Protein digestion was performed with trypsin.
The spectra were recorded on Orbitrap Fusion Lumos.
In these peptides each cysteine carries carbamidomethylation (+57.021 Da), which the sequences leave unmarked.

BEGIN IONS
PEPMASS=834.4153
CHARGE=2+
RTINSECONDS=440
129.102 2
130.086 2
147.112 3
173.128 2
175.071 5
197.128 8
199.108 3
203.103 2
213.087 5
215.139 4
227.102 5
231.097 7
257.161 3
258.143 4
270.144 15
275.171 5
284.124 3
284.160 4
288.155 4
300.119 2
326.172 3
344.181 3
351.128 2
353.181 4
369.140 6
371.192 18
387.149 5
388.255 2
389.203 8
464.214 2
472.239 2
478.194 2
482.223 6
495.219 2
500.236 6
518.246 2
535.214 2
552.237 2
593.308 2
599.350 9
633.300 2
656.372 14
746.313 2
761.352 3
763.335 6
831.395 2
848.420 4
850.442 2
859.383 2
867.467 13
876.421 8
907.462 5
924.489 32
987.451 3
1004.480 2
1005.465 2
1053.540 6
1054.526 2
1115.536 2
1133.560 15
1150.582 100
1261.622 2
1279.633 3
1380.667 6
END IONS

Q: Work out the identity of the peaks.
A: 129.102 -> y1-H2O, 130.086 -> y1-NH3, 147.112 -> y1, 175.071 -> b2, 197.128 -> int. IT-H2O, 199.108 -> int. EP-CO, 203.103 -> int. TE-CO, 213.087 -> int. TE-H2O, 215.139 -> int. IT, 227.102 -> int. EP, 231.097 -> int. TE, 257.161 -> y2-H2O, 258.143 -> y2-NH3, 270.144 -> b3-H2O, 275.171 -> y2, 284.124 -> int. PEG, 288.155 -> b3, 326.172 -> int. ITE-H2O, 344.181 -> int. ITE, 371.192 -> b4-H2O, 388.255 -> y3, 389.203 -> b4, 495.219 -> int. PEGPN, 500.236 -> b5-H2O, 518.246 -> b5, 552.237 -> int. PEGPNG, 599.350 -> y5, 656.372 -> y6, 850.442 -> y8-NH3, 867.467 -> y8, 907.462 -> y9-NH3, 924.489 -> y9, 1053.540 -> y10, 1133.560 -> y11-NH3, 1150.582 -> y11, 1261.622 -> y12-H2O, 1279.633 -> y12, 1380.667 -> y13

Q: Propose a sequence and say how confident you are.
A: SSITEPEGPNGPNIQK
Probability: 0.99

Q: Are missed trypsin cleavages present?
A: No site was missed.

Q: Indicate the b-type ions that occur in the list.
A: b2, b3, b4 and b5.

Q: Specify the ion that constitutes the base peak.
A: The ion y11 gives the peak at m/z 1150.582; it corresponds to the last 11 residues (PEGPNGPNIQK), charge 1+.

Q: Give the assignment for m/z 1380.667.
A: m/z: 1380.667 | Ion: y13 | Description: the last 13 residues (TEPEGPNGPNIQK), charge 1+